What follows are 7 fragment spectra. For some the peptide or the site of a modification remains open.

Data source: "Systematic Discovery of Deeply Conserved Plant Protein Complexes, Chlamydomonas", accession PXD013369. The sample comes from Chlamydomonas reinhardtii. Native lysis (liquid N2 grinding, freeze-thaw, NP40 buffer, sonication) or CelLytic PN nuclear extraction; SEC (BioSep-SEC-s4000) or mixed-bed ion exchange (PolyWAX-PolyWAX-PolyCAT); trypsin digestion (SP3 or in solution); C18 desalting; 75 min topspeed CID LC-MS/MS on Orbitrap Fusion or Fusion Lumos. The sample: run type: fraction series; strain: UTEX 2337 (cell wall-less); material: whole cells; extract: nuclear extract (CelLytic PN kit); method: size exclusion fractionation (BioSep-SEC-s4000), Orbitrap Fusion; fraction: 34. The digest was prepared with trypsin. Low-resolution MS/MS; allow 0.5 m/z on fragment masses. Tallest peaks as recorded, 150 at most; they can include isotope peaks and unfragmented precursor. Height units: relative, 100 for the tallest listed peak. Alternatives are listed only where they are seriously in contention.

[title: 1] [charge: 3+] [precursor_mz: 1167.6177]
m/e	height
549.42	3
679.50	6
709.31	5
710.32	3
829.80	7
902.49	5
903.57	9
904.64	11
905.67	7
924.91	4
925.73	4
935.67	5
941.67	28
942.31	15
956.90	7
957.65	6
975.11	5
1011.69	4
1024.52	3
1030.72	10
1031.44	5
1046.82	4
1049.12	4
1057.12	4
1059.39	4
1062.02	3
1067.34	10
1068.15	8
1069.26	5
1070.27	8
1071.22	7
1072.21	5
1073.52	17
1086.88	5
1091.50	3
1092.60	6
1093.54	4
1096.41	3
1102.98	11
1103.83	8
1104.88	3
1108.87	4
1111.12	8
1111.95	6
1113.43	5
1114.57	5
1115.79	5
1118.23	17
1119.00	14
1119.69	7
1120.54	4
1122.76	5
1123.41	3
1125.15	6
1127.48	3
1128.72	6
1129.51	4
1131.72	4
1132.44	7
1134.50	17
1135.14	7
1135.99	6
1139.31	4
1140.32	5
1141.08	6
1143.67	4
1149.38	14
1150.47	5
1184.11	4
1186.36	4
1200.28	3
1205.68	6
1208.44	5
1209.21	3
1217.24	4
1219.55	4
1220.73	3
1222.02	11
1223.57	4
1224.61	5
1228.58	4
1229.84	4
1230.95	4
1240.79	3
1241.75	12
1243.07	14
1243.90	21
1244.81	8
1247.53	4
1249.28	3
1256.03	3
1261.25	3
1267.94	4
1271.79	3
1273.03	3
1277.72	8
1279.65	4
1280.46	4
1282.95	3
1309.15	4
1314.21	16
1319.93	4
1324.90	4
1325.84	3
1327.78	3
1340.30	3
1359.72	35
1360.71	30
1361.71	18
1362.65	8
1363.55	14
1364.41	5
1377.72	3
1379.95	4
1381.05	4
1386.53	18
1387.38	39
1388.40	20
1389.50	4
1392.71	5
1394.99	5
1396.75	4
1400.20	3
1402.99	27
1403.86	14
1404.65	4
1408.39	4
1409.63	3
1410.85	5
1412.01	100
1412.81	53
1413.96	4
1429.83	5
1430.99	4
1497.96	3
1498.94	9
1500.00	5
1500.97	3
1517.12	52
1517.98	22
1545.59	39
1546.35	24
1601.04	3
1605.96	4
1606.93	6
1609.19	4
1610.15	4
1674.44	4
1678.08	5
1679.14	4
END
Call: GLLQGPLPPADAGAAAFARPSTPGQISFELPQVAR, low, 40%; or something else, low, 60%
Ion assignments:
| m/z | ion |
|---|---|
| 1412.01 | y28++ |
| 1517.12 | y30++ |
| 1545.59 | y31++ |
| 1073.52 | y32+++ |
| 942.31 | y17++ |
| 1363.55 | y27++ |
| 1241.75 | b14-NH3 |
| 1222.02 | y24++ |
| 1030.72 | b22++ or y31+++ |
| 1111.12 | y33+++ |
| 1070.27 | b23-H2O++ |
| 679.50 | b7 |

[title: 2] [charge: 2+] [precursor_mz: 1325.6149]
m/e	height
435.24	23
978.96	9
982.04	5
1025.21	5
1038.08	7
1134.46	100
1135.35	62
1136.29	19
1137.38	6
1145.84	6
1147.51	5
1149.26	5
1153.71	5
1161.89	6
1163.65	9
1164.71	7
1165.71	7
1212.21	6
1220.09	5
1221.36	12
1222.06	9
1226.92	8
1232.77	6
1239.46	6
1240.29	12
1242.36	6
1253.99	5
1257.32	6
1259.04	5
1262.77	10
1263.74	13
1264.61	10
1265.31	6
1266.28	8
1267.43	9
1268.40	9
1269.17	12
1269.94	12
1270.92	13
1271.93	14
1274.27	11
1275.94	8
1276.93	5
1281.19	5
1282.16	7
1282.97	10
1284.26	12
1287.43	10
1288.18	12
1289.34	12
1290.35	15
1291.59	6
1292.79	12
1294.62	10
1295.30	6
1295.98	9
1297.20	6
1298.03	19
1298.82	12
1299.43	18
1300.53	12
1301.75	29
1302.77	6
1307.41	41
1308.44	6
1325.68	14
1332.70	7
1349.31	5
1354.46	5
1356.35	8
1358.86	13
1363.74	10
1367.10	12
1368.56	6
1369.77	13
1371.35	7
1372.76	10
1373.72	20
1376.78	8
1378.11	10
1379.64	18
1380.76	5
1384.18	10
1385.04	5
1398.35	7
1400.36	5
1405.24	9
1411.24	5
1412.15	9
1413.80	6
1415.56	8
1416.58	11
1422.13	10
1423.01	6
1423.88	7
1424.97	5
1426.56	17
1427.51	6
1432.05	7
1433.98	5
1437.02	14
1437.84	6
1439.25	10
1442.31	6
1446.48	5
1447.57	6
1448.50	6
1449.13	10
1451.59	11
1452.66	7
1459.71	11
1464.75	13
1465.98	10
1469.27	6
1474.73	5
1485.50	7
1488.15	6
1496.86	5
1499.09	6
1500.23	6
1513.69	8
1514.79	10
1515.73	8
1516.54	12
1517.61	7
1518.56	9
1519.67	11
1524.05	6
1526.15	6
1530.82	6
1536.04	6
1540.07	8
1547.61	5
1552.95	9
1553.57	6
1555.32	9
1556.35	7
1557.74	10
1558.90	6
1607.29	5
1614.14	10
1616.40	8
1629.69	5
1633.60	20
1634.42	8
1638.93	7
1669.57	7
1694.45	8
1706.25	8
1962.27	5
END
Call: not identified

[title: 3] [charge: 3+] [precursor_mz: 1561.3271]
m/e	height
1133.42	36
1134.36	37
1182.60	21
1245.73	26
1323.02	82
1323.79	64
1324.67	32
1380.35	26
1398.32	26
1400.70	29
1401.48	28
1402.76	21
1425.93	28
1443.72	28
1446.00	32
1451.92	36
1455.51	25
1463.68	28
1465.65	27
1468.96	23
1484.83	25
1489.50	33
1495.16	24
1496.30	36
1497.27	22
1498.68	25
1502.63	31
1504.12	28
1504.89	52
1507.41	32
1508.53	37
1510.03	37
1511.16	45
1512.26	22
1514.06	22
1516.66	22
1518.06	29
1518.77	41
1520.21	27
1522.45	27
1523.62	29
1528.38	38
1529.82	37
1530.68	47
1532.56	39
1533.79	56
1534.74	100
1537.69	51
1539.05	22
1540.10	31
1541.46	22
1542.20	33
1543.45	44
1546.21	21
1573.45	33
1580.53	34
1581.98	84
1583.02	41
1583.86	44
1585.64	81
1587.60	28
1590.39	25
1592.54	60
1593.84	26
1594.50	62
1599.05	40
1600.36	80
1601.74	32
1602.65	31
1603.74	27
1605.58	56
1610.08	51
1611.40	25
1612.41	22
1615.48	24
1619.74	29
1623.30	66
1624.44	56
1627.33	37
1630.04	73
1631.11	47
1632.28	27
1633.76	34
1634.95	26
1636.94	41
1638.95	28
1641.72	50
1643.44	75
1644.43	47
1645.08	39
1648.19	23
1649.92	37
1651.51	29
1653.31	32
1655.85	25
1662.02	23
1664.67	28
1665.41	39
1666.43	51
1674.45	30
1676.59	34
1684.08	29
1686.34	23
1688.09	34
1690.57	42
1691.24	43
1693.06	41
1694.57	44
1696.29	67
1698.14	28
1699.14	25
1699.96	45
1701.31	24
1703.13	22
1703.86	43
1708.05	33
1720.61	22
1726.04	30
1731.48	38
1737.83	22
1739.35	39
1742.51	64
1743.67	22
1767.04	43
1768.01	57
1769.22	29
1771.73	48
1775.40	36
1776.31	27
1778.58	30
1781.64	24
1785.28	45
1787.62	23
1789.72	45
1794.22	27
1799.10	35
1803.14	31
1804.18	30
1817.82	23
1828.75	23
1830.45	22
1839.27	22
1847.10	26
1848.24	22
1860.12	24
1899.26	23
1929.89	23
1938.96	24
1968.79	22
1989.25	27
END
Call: none found

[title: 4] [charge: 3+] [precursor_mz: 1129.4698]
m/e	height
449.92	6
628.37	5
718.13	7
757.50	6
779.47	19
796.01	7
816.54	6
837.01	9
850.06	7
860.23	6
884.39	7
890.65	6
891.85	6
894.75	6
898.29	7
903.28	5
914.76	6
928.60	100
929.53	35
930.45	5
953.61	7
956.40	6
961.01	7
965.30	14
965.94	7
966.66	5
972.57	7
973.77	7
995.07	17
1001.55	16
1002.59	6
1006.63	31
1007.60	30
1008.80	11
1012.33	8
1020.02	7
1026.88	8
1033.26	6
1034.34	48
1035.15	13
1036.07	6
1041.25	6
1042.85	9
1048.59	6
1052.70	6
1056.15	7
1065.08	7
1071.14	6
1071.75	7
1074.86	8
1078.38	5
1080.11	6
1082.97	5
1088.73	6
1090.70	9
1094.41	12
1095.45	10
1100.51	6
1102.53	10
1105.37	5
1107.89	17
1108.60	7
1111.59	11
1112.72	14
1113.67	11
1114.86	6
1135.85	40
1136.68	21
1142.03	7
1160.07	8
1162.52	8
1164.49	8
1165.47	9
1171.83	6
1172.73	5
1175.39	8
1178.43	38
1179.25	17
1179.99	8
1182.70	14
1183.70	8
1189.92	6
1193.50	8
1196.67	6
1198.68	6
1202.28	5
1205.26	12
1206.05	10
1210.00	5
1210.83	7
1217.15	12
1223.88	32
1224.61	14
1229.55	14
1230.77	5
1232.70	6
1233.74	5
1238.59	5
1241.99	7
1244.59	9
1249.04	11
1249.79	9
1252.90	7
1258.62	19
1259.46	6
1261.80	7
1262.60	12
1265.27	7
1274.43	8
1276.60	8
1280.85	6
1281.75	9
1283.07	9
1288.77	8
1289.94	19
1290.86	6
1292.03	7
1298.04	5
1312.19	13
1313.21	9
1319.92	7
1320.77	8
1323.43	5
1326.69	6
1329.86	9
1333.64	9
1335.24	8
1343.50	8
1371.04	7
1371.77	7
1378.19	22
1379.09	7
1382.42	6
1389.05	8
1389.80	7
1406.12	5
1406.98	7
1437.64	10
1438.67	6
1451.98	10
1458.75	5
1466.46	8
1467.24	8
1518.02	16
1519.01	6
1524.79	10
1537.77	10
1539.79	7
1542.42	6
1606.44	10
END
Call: none found

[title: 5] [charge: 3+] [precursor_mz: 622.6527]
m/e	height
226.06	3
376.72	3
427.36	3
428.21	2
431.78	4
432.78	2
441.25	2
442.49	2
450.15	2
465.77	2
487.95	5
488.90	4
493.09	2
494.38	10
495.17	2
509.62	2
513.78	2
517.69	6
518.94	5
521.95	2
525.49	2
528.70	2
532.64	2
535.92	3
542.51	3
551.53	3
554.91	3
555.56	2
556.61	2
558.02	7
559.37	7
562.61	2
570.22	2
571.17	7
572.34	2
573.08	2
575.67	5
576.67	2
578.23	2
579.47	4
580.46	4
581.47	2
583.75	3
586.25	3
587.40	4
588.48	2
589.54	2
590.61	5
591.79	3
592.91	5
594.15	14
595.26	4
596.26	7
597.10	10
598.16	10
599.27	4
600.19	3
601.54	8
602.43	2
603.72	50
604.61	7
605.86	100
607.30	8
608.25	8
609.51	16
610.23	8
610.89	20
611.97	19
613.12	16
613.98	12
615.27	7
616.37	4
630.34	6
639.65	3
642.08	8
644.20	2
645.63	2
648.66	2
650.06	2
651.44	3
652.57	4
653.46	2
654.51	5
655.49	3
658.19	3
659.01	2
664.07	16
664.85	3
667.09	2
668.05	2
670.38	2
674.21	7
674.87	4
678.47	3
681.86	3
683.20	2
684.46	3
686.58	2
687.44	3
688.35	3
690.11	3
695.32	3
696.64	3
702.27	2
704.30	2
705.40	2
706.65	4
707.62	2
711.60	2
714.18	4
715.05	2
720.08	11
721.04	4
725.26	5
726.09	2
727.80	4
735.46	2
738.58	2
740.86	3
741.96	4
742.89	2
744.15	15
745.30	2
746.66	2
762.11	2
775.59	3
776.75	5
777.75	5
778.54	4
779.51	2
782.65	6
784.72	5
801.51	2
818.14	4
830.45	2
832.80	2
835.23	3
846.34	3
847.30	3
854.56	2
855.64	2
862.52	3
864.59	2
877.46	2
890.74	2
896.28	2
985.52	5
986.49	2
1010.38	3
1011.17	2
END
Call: AAREPAREPSLEAANAGR, fairly high, 90%
Modifications: none | Elemental formula: C76H128N28O27 | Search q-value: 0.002 | Taxon: Chlamydomonas reinhardtii
Ion assignments:
| m/z | ion |
|---|---|
| 720.08 | y14++ |
| 596.26 | b6 |
| 559.37 | y6 |
| 985.52 | y10 |
| 688.35 | y7 |
| 986.49 | y10 iso1 |

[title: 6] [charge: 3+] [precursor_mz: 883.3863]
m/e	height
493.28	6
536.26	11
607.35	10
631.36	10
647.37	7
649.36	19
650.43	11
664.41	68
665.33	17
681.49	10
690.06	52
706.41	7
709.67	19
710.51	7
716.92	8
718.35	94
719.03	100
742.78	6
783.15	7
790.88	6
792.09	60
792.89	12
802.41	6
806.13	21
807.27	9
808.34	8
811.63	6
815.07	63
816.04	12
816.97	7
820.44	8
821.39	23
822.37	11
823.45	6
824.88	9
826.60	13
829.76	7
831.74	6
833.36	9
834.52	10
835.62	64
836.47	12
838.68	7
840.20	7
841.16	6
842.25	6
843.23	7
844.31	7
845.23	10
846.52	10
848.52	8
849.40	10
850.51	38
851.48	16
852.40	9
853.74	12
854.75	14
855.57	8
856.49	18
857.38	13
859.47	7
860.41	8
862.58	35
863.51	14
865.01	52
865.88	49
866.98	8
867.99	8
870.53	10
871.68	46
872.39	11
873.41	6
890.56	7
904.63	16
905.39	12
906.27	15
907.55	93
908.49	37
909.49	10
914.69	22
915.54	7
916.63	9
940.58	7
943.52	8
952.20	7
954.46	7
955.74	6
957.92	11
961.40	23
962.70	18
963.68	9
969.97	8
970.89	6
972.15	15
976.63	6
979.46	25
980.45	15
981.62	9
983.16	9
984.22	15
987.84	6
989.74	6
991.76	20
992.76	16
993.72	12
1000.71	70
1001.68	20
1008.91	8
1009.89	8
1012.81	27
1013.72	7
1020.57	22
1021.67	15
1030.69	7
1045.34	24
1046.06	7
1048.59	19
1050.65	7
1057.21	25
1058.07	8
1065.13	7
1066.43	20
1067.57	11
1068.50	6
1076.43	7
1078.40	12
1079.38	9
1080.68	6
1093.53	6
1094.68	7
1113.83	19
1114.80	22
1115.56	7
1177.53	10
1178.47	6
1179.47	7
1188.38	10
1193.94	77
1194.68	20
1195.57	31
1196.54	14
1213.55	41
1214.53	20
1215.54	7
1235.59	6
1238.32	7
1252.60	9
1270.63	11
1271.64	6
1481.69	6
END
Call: unidentified

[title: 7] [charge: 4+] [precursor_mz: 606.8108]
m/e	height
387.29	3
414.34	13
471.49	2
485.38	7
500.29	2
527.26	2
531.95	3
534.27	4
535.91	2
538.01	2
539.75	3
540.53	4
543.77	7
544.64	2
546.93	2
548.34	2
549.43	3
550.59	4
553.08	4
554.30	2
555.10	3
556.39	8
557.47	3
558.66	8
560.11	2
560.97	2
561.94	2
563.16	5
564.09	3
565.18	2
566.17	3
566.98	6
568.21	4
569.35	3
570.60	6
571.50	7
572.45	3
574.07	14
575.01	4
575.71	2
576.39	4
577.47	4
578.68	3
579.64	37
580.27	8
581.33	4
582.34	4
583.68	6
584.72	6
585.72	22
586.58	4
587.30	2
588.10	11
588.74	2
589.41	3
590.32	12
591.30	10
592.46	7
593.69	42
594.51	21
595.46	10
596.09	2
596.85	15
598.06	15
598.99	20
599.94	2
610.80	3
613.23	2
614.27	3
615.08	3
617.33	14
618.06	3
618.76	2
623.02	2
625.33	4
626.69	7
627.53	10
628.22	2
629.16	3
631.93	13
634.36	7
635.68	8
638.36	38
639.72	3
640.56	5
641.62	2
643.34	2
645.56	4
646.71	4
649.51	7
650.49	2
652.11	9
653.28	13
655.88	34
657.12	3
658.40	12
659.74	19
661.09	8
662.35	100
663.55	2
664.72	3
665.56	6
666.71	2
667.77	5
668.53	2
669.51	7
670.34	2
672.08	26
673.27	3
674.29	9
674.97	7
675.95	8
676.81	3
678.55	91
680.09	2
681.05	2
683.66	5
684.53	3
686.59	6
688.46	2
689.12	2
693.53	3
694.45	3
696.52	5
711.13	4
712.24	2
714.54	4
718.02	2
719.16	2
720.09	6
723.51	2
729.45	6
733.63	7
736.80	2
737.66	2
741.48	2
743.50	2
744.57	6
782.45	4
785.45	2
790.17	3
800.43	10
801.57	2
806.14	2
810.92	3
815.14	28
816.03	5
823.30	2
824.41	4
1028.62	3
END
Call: no confident match